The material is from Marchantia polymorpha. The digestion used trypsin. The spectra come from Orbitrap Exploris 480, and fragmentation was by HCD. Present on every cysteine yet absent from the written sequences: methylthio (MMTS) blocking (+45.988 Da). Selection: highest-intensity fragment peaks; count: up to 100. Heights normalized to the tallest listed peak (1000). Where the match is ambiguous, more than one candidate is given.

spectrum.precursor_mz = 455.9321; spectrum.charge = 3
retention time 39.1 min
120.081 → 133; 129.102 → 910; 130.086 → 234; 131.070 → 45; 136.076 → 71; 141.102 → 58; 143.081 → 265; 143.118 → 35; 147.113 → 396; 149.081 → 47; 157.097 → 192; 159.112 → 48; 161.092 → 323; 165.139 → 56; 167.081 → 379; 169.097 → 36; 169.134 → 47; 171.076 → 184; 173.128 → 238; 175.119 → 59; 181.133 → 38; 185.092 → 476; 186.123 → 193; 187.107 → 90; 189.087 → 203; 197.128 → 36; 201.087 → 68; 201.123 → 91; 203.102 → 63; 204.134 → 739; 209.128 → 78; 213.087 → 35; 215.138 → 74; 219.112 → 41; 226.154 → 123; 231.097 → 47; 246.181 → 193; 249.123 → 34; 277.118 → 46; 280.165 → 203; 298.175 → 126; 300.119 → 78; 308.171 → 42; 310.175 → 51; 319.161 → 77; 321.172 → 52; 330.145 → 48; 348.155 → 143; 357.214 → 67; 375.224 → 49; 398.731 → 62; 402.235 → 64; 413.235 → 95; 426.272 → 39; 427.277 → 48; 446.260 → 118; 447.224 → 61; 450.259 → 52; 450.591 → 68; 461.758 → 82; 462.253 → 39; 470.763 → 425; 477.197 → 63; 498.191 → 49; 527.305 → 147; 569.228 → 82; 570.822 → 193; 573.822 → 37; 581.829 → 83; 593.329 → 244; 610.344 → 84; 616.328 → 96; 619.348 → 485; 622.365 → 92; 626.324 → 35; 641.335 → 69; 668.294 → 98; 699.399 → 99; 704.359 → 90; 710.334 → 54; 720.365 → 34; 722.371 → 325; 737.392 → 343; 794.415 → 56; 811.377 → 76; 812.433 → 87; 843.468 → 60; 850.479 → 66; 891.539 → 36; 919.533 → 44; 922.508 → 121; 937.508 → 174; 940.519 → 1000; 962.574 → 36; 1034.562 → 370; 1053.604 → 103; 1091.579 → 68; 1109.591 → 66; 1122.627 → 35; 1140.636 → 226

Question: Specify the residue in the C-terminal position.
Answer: Lysine (K)

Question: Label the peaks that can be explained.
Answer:
y1-H2O	129.102
y1-NH3	130.086
y1	147.113
b3++	157.097
y2-H2O	186.123
y2-NH3	187.107
y2	204.134
b2-NH3	209.128
b2	226.154
internal PSL-H2O	280.165
internal PSL	298.175
y3	319.161
y8-H2O++	413.235
b4	426.272
precursor-NH3+++	450.259
precursor-NH3+++ isotope	450.591
y9-H2O++	461.758
y9-NH3++	462.253
y9++	470.763
y10++	527.305
y11++	570.822
b11++	581.829
b12++	610.344
y6	616.328
y12++	619.348
internal PSLPAR	622.365
y8	843.468
y9-H2O	922.508
y9	940.519
y10	1053.604
y11-H2O	1122.627
y11	1140.636

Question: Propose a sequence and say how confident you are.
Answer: KPSLPARPSLDGK (almost certain)

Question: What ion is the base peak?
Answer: m/z 940.519 represents y9, namely the last 9 residues (PARPSLDGK), charge 1+.

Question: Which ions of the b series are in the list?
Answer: b2, b3, b4, b11 and b12.

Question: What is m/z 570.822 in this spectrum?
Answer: m/z 570.822 is identified as y11++, representing the last 11 residues (SLPARPSLDGK), charge 2+.

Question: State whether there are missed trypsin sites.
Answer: No, none.